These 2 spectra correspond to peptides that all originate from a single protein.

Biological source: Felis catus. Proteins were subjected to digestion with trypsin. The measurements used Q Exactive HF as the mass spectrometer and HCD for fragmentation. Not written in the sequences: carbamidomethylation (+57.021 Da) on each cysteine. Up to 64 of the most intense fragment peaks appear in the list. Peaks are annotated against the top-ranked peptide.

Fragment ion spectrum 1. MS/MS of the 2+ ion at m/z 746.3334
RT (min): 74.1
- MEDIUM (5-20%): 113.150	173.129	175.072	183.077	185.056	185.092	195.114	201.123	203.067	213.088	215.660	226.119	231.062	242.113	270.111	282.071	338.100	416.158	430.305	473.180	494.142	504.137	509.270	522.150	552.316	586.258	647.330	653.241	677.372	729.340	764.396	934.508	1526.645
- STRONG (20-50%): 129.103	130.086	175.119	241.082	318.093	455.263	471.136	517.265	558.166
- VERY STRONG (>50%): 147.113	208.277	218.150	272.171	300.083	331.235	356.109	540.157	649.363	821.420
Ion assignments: y1 = 147.113, y2 = 218.150, y3 = 331.235, y4 = 430.305, y6 = 677.372, y7 = 764.396, y8 = 821.420, y9 = 934.508, b2 = 241.082, b3 = 356.109, b4 = 471.136, b5 = 558.166, y1-H2O = 129.103, y1-NH3 = 130.086, y2-NH3 = 201.123, b3-H2O = 338.100, b5-H2O = 540.157, b6-H2O = 653.241, a2 = 213.088, int. DS-CO = 175.072, int. DS-H2O = 185.056, int. DS = 203.067, int. DD = 231.062, int. DDS-H2O = 300.083, int. DDS = 318.093
Possible sequences:
* [Gln->pyro-Glu]-QEDDSLGSCSVLAK: 0.99

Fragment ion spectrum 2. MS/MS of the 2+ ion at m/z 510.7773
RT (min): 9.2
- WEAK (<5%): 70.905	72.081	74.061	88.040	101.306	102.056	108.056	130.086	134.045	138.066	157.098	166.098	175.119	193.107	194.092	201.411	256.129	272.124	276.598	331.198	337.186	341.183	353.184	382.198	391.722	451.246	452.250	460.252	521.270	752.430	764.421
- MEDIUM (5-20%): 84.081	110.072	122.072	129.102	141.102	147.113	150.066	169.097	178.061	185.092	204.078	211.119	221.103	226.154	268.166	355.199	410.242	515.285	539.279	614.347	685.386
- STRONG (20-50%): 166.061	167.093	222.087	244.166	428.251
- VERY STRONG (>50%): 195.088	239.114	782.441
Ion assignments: y1 = 147.113, y2 = 244.166, y3 = 331.198, y4 = 428.251, y5 = 515.285, y6 = 614.347, y7 = 685.386, y8 = 782.441, y8++ = 391.722, y9++ = 460.252, b2 = 239.114, y1-H2O = 129.102, y1-NH3 = 130.086, y2-H2O = 226.154, y4-H2O = 410.242, y8-H2O = 764.421, y9-H2O++ = 451.246, b2-H2O = 221.103, a1 = 74.061, a2 = 211.119, int. PA-CO = 141.102, int. SP-CO = 157.098, int. PA = 169.097, int. SP = 185.092, int. PAV = 268.166, int. SPS = 272.124, int. PAVS = 355.199, int. PAVSP = 452.250, int. PAVSPS = 539.279, imm. V = 72.081, imm. K-NH3 = 84.081, imm. H = 110.072
Possible sequences:
* THPAVSPSPK: 0.99

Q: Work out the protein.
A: Ankyrin 2 (ANK2, A0ABI7Y0V4).